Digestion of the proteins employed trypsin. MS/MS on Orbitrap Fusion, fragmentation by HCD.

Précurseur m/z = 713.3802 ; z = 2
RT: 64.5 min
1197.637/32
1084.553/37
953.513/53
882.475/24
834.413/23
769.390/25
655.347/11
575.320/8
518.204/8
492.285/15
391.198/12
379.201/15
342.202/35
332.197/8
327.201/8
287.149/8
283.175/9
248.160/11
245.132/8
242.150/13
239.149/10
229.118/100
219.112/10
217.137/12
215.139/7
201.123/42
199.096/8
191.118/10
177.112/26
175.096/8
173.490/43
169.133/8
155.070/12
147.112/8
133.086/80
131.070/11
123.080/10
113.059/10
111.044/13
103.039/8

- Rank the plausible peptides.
  VELMALNYLMTK
Confidence in the match: very strong, 99%

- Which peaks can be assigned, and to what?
  147.112 is y1, 248.160 is y2, 379.201 is y3, 492.285 is y4, 655.347 is y5, 769.390 is y6, 882.475 is y7, 953.513 is y8, 1084.553 is y9, 1197.637 is y10, 229.118 is b2, 342.202 is b3, 201.123 is a2, 217.137 is LM-CO internal, 245.132 is LM internal, 391.198 is LNY internal

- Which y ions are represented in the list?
  y1, y2, y3, y4, y5, y6, y7, y8, y9 and y10.

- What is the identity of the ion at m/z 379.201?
  The peak at m/z 379.201 is y3: the last 3 residues (MTK), charge 1+.